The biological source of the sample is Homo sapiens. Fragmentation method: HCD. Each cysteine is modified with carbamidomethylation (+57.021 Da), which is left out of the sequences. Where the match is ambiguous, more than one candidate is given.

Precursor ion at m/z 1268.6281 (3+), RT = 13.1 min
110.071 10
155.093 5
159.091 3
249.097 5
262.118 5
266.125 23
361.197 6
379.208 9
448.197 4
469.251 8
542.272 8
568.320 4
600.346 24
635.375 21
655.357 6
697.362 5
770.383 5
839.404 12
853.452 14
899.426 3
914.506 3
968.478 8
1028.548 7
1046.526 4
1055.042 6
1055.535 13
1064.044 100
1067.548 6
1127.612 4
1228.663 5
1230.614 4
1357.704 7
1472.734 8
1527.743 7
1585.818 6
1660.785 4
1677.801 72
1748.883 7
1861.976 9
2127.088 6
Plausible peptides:
1. [Acetyl]-NENVVNEYSSELEKHQLYIDETVNSNIPTNLR 90%
PTMs: acetylation on the N-terminus
Theoretical neutral mass: 3802.8286 Da
Precursor mass error: +8.9 ppm
Explained intensity: 54%
From protein: Fibrinogen beta chain (FGB, P02675)
Species: Homo sapiens
Observed mass: 3802.862 Da
Peak assignments:
1064.044,y18^2
600.346,y5
266.125,HQ internal
1055.535,y18-17^2
110.071,H immonium
379.208,HQL internal
1861.976,y16
1472.734,y13
542.272,HQLY internal
1028.548,y9
1748.883,y15
1357.704,y12
2127.088,y18
1585.818,y14
1055.042,y18-18^2
1228.663,y11
1127.612,y10
914.506,y8